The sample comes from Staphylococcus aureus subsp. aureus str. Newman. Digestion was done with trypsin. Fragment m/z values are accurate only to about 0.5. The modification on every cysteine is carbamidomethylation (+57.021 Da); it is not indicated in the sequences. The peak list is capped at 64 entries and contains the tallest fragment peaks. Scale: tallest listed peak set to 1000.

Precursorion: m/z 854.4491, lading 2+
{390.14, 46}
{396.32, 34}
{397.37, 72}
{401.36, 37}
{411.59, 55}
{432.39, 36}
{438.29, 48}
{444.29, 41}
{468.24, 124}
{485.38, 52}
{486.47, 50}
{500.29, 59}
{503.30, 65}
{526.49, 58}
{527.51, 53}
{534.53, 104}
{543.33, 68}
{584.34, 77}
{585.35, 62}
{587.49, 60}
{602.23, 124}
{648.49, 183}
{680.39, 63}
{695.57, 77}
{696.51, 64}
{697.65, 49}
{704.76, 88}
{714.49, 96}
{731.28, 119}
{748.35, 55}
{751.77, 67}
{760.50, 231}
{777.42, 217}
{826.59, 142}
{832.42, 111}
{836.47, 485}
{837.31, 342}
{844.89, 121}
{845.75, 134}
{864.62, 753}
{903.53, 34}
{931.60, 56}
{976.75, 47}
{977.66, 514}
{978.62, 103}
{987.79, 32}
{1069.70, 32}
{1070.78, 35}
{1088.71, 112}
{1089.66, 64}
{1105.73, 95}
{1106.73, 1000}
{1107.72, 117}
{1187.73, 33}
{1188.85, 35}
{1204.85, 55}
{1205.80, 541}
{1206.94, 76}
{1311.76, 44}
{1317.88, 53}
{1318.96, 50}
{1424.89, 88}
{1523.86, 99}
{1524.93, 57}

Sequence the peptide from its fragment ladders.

A precursor at m/z 854.4491 with charge 2+ means a neutral mass of 1706.884 Da.

From the C-terminus, the y series, with water plus one proton (19.018) as its origin:
y 397.37: +378.35 = a gap, left open
y 534.53: +137.16 = H
y 648.49: +113.96 = N
y 777.42: +128.93 = E
y 864.62: +87.20 = S
y 977.66: +113.04 = L/I
y 1106.73: +129.07 = E
y 1205.80: +99.07 = V
MH+ exceeds the last y ion by 502.09, corresponding to a gap, left open

b-ion series, N-terminus onward, starting at 1.007 (a proton):
b 390.14: +389.13 = a gap, left open
b 503.30: +113.16 = L/I
b 602.23: +98.93 = V
b 731.28: +129.05 = E
b 931.60: +200.32 = a gap (could be A + E, or L/I + S, or T + V, in either order)
b 1311.76: +380.16 = a gap, left open
b 1424.89: +113.13 = L/I
b 1523.86: +98.97 = V
Subtracting water and the last b ion from MH+: 166.02 = a gap, left open

So far the sequence reads {389.13}LVELSENHLV{166.02}, with masses in place of the unread parts. Read L as L or I.

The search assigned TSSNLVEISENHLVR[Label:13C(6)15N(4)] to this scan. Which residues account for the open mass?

- TSSN: calculated 389.155, observed 389.13
- R[Label:13C(6)15N(4)]: calculated 166.109, observed 166.02
Whole peptide: calculated 1706.883 Da, measured 1706.884.

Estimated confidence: high
Peak assignments:
mz,ion
397.37,y3 +LVR[Label:13C(6)15N(4)]
534.53,y4 +H
648.49,y5 +N
777.42,y6 +E
864.62,y7 +S
977.66,y8 +I
1106.73,y9 +E
1205.80,y10 +V
390.14,b4
503.30,b5 +L
602.23,b6 +V
731.28,b7 +E
931.60,b9 +IS
1311.76,b12 +ENH
1424.89,b13 +L
1523.86,b14 +V
1088.71,y9-H2O
1187.73,y10-H2O
1188.85,y10-NH3
485.38,b5-H2O
584.34,b6-H2O
714.49,b7-NH3
826.59,b8-H2O
903.53,a9
760.50,y6-NH3 or y13^2
845.75,precursor-H2O^2
978.62,y8 13C
1107.72,y9 13C
1206.94,y10 13C
1524.93,b14 13C